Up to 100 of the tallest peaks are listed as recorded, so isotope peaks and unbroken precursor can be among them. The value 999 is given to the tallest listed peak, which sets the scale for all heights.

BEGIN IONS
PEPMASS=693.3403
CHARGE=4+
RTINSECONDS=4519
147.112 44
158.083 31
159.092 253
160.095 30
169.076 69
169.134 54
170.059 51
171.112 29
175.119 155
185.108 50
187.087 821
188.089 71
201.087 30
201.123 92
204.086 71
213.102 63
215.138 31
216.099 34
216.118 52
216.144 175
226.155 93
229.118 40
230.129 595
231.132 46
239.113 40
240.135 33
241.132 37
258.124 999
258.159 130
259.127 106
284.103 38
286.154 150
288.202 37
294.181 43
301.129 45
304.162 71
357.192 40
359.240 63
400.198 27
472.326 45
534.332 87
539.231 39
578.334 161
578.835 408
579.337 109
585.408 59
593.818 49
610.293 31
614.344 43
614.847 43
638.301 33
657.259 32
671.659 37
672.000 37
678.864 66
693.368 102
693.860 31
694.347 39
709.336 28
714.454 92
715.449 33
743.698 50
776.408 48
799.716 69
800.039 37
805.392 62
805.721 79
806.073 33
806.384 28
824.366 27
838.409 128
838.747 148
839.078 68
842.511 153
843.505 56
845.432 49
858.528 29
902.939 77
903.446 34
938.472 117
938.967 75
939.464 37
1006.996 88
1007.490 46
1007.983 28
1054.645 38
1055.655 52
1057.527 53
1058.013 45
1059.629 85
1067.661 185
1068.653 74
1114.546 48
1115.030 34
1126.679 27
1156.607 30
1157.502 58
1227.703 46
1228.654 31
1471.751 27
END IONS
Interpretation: AWVWNTHADFADEC(+57.02)PKQELLAIR (prob. 99%)
Formula: C125H184N34O36S | Calculated monoisotopic mass: 2769.3333 Da | Error: -0.4 ppm | Explained intensity: 55% | Cleavages seen: 19 of 22 | Source protein: Ran-specific GTPase-activating protein (RANBP1, Q3T0M7) | Position in protein: 119-141 | Species: Bos taurus | Residues whose order the peaks leave open: A1-W2, F10-A11, P15-K16
Fragment matches: 258.124: b2; 230.129: a2; 159.092: Imm-W; 1067.661: y9; 175.119: y1; 842.511: y7; 286.154: internal-WV; 838.747: y21(3+)+i; 258.159: internal-WV-CO; 838.409: y21(3+); 938.472: y16(2+); 259.127: b2+i; 226.155: internal-PK; 714.454: y6; 1006.996: y17(2+); 534.332: y9(2+); 805.721: y20(3+)+i; 902.939: y15(2+); 938.967: y16(2+)+i; 839.078: y21(3+)+2i; 678.864: y11(2+); 359.240: y3; 805.392: y20(3+); 585.408: y5; 1057.527: y18(2+); 845.432: y14(2+); 1114.546: y19(2+); 1227.703: y10; 231.132: a2+i; 1007.490: y17(2+)+i; 301.129: internal-WN; 472.326: y4; 614.847: y10(2+)+i; 614.344: y10(2+); 239.113: internal-TH; 357.192: b3; 939.464: y16(2+)+2i; 671.659: y17(3+); 288.202: y2; 672.000: y17(3+)+i; 903.446: y15(2+)+i; 216.099: internal-NT; 160.095: Imm-W+i; 1007.983: y17(2+)+2i; 1471.751: y12; 400.198: internal-VWN

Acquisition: The sample is from Bos taurus. The sample: material: anterior pituitary; time: 21 weeks of age. Proteolysis: trypsin. Measured on Q Exactive HF (HCD).